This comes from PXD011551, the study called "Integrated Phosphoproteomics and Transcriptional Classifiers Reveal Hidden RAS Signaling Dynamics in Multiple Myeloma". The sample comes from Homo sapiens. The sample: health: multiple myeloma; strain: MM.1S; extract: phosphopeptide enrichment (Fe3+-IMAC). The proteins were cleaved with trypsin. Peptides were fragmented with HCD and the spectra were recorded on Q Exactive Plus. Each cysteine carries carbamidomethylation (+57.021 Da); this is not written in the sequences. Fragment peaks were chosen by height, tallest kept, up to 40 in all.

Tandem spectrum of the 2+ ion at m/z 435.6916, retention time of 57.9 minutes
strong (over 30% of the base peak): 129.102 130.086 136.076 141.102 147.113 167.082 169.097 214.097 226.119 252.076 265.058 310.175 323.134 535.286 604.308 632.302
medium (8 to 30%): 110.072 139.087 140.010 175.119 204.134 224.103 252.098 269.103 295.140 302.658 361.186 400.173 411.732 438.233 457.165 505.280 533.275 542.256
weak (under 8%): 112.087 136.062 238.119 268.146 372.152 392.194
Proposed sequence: APS(ph)PGAYK (near certain)
Modifications: phosphorylation on S3
Theoretical neutral mass: 869.3684 Da
Precursor mass error: +0.2 ppm
Intensity explained: 52%
Taxon: Homo sapiens
Precursor neutral mass: 869.369 Da
Stretches of unproven order: G5-A6
Fragment matches: 129.102 y1-H2O | 130.086 y1-NH3 | 136.076 imm(Y) | 141.102 a2 | 147.113 y1 | 169.097 b2 | 226.119 internal PGA | 238.119 b3-H3PO4 | 268.146 y5++ | 302.658 y6-H3PO4++ | 310.175 y2 | 392.194 b5-H3PO4 | 400.173 y7++ | 438.233 y4 | 535.286 y5 | 604.308 y6-H3PO4